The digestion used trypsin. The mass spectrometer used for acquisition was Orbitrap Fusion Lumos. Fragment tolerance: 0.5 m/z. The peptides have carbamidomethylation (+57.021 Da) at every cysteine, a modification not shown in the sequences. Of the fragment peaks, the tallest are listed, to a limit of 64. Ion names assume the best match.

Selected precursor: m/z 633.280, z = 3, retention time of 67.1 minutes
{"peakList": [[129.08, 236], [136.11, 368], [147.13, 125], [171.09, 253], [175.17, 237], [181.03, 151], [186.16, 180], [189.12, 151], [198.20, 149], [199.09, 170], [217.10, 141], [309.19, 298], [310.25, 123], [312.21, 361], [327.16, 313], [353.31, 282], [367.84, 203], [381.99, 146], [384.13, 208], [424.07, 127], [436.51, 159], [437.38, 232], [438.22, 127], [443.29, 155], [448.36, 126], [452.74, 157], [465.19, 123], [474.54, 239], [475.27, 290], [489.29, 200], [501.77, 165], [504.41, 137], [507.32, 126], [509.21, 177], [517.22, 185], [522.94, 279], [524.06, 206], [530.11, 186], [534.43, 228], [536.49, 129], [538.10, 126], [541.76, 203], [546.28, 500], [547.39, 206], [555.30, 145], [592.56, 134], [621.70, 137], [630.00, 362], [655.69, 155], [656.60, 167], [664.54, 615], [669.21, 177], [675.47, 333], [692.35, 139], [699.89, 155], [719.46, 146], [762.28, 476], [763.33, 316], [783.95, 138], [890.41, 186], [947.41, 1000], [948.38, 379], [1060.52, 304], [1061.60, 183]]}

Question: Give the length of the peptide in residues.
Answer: The peptide has 17 residues.

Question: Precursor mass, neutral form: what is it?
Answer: Neutral mass: 1896.818 Da; formula: (m/z − 1.00728) × 3.

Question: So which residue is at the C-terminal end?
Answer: That is arginine (R).

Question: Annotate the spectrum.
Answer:
y1 +R	175.17
y2 +H	312.21
y3 +Y	475.27
y4 +A	546.28
y5 +E	675.47
y6 +S	762.28
y7 +Q	890.41
y8 +G	947.41
y8^2	474.54
y9 +L	1060.52
y11^2 +PT	630.00
b2 +ES	217.10
y12-H3PO4^2	664.54
y13-H3PO4^2	699.89
b2-H2O	199.09
b3-H2O	327.16
b4-H2O	384.13
a2	189.12
Imm-Y	136.11
y4 isotope	547.39
y8 isotope	948.38
y9 isotope	1061.60

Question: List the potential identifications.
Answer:
#1 ESQGAS(ph)PTLGQSEAYHR 98%

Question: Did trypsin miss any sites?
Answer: The peptide contains none.

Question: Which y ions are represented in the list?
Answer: y1, y2, y3, y4, y5, y6, y7, y8, y9 and y11.

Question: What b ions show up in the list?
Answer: b2.